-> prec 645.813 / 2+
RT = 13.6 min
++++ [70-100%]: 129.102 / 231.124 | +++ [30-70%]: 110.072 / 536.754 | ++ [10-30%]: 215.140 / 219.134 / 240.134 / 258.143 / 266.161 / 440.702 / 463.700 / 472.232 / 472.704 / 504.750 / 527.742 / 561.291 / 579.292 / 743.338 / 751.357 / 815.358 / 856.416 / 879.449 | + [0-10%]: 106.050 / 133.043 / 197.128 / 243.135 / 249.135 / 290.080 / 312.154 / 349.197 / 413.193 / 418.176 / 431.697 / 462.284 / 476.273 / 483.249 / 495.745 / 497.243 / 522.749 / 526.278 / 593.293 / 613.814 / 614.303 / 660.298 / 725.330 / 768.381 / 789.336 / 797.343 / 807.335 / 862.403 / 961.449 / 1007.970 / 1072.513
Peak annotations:
106.050 y1+
219.134 y2+
476.273 y4+
266.161 b2+
413.193 b3+
526.278 b4+
815.358 b6+
472.232 b7++
1072.513 b8+
536.754 b8++
593.293 b9++
249.135 b2-NH3+
349.197 b3-CH4SO+
462.284 b4-CH4SO+
751.357 b6-CH4SO+
797.343 b6-H2O+
879.449 b7-CH4SO+
527.742 b8-H2O++
613.814 precursor-CH4SO++
418.176 int. C[+57.0215]EK
110.072 imm. H
133.043 imm. C(cam)
Putative peptide: KHM[+15.9949]LC[+57.0215]EKEIS
Certainty: confident
Close rivals: n/a
Modifications: oxidation on M3 and carbamidomethylation on C5
Chemical formula: C53H91N15O18S2
Cleavages seen: 7 of 9
From protein: C-type lectin domain-containing protein (DPMN_120868, A0A9D4GPR0)
Protein positions: 209-218
Species: Dreissena polymorpha
Order not shown by the fragments: K1-H2, C5-E6

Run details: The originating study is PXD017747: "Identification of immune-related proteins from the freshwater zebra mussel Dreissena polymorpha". Source species: Dreissena polymorpha. Enzyme used for proteolysis: trypsin. The mass spectrometer used for acquisition was Q Exactive HF.